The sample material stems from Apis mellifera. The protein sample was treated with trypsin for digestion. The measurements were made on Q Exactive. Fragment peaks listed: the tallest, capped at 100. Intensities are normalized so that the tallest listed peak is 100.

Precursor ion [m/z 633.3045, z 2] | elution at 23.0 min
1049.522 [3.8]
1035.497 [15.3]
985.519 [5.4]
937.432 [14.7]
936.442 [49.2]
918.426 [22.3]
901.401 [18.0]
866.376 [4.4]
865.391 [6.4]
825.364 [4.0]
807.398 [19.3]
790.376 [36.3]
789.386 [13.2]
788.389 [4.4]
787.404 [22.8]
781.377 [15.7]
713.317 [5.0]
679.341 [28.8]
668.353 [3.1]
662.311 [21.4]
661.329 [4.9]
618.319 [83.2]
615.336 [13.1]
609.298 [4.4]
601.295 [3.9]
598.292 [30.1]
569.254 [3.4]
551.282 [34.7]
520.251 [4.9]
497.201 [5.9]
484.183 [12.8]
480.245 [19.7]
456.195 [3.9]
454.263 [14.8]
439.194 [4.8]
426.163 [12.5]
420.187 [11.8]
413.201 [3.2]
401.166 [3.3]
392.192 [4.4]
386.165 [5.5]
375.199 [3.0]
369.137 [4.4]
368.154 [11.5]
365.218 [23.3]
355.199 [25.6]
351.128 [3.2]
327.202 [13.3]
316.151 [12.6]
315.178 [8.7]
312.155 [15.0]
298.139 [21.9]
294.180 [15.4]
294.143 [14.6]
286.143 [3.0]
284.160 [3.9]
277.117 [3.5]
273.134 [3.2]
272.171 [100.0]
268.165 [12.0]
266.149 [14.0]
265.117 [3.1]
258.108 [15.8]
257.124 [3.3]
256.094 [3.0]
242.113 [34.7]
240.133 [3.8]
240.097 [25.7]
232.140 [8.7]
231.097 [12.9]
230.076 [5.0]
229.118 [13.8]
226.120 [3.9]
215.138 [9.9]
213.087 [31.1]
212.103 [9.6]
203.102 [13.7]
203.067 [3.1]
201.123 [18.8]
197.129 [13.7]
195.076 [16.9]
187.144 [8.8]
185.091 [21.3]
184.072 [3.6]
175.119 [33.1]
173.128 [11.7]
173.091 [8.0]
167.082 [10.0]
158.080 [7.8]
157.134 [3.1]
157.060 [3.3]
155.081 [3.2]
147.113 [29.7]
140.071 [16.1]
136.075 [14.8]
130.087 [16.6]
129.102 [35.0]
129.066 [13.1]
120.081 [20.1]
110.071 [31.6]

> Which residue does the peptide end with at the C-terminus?
K, that is, lysine.

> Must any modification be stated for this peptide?
Modifications to report: none.

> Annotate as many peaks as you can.
y1+ = 147.113 | y2+ = 294.180 | y3+ = 365.218 | y4+ = 480.245 | y5+ = 551.282 | y6+ = 679.341 | y7+ = 807.398 | y8+ = 936.442 | b2+ = 231.097 | y1-H2O+ = 129.102 | y1-NH3+ = 130.087 | y6-H2O+ = 661.329 | y6-NH3+ = 662.311 | y7-H2O+ = 789.386 | y7-NH3+ = 790.376 | y8-H2O+ = 918.426 | b2-H2O+ = 213.087 | b3-H2O+ = 312.155 | b5-H2O+ = 569.254 | a2+ = 203.102 | int ADA = 258.108 | int EQQ-H2O = 368.154 | int EQQ = 386.165 | Imm-F = 120.081

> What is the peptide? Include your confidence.
ETVEQQADAFK 0.99

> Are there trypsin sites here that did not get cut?
The peptide contains none.

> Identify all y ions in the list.
y1, y2, y3, y4, y5, y6, y7 and y8.

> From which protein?
Dynamin-like GTPase OPA1, mitochondrial (413438, A0A7M7IH74), residues 574 to 584.